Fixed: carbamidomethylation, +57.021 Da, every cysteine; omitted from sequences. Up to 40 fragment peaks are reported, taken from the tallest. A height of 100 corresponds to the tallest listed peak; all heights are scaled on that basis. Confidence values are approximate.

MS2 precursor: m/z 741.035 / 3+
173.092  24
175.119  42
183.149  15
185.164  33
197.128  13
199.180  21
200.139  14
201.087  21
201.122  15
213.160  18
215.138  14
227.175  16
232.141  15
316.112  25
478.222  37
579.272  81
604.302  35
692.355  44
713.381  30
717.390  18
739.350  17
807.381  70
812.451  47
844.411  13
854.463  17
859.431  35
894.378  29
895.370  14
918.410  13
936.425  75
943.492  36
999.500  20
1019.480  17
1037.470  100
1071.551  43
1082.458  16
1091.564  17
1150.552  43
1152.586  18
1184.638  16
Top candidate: VKGLEADVMQLTEDLTSSER - high
PTMs: none; Intensity explained: 65%; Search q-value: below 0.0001; Stretches of unproven order: V1-D7, S17-E19
Annotated peaks: 173.092 is int EA-CO, 175.119 is y1, 197.128 is int LT-H2O, 201.087 is int EA, 215.138 is int LT, 316.112 is int EAD, 478.222 is y4, 579.272 is y5, 692.355 is y6, 713.381 is b7, 807.381 is y7, 812.451 is b8, 918.410 is y8-H2O, 936.425 is y8, 943.492 is b9, 1037.470 is y9, 1071.551 is b10, 1150.552 is y10, 1184.638 is b11

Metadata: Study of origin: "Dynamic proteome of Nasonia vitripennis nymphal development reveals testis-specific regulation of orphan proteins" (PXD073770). The sample comes from Nasonia vitripennis. Enzyme: trypsin. MS/MS acquired on Q Exactive HF.